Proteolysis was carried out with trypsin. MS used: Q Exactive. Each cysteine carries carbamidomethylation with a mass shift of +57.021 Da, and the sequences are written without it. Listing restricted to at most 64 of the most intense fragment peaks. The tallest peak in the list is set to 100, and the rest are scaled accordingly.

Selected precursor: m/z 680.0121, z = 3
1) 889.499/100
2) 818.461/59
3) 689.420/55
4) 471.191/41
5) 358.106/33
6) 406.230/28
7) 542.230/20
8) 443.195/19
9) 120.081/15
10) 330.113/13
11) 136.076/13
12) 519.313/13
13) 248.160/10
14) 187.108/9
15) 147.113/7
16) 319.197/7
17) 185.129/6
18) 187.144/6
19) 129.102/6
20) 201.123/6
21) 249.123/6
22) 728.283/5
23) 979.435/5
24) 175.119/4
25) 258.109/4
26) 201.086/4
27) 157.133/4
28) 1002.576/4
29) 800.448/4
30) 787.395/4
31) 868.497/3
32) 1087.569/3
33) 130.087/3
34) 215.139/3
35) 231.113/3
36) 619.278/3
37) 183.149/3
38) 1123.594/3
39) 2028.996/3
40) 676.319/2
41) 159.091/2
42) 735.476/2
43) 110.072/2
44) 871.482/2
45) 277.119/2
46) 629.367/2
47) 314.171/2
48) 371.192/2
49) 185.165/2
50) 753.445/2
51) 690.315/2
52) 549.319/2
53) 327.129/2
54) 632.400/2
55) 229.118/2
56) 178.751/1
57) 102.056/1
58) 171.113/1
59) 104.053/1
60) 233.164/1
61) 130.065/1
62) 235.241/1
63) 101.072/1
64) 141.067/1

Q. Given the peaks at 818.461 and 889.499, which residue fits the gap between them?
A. It works out to 71.038, which fits alanine (A) (residue mass 71.037).

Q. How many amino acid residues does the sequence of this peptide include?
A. Its length is 19 residues.

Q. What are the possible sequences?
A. FGGIMRCDVIAEGIISATK
Confidence in the match: 90%
Alternatives: none found

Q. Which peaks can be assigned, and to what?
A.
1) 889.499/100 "y9"
2) 818.461/59 "y8"
3) 689.420/55 "y7"
4) 471.191/41 "unassigned"
5) 358.106/33 "unassigned"
6) 406.230/28 "y4"
7) 542.230/20 "unassigned"
8) 443.195/19 "unassigned"
9) 120.081/15 "immonium F"
10) 330.113/13 "unassigned"
11) 136.076/13 "unassigned"
12) 519.313/13 "y5"
13) 248.160/10 "y2"
14) 187.108/9 "unassigned"
15) 147.113/7 "y1"
16) 319.197/7 "y3"
17) 185.129/6 "internal IA"
18) 187.144/6 "unassigned"
19) 129.102/6 "y1-H2O"
20) 201.123/6 "internal IS"
21) 249.123/6 "unassigned"
22) 728.283/5 "unassigned"
23) 979.435/5 "unassigned"
24) 175.119/4 "unassigned"
25) 258.109/4 "internal AEG"
26) 201.086/4 "internal AE"
27) 157.133/4 "internal IA-CO"
28) 1002.576/4 "y10"
29) 800.448/4 "y8-H2O"
30) 787.395/4 "unassigned"
31) 868.497/3 "unassigned"
32) 1087.569/3 "unassigned"
33) 130.087/3 "y1-NH3"
34) 215.139/3 "unassigned"
35) 231.113/3 "unassigned"
36) 619.278/3 "unassigned"
37) 183.149/3 "unassigned"
38) 1123.594/3 "unassigned"
39) 2028.996/3 "unassigned"
40) 676.319/2 "unassigned"
41) 159.091/2 "unassigned"
42) 735.476/2 "unassigned"
43) 110.072/2 "unassigned"
44) 871.482/2 "y9-H2O"
45) 277.119/2 "unassigned"
46) 629.367/2 "unassigned"
47) 314.171/2 "internal IAE"
48) 371.192/2 "internal IAEG"
49) 185.165/2 "unassigned"
50) 753.445/2 "unassigned"
51) 690.315/2 "unassigned"
52) 549.319/2 "unassigned"
53) 327.129/2 "unassigned"
54) 632.400/2 "y6"
55) 229.118/2 "unassigned"
56) 178.751/1 "unassigned"
57) 102.056/1 "immonium E"
58) 171.113/1 "internal GI"
59) 104.053/1 "immonium M"
60) 233.164/1 "unassigned"
61) 130.065/1 "unassigned"
62) 235.241/1 "unassigned"
63) 101.072/1 "unassigned"
64) 141.067/1 "unassigned"

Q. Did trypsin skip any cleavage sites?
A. 1, located after R6.

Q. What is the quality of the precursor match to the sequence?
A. The theoretical value, m/z 680.0202, yields a relative error of -11.9 ppm.

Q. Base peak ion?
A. The peak at m/z 889.499 is the ion y9, which here means the last 9 residues (AEGIISATK), charge 1+.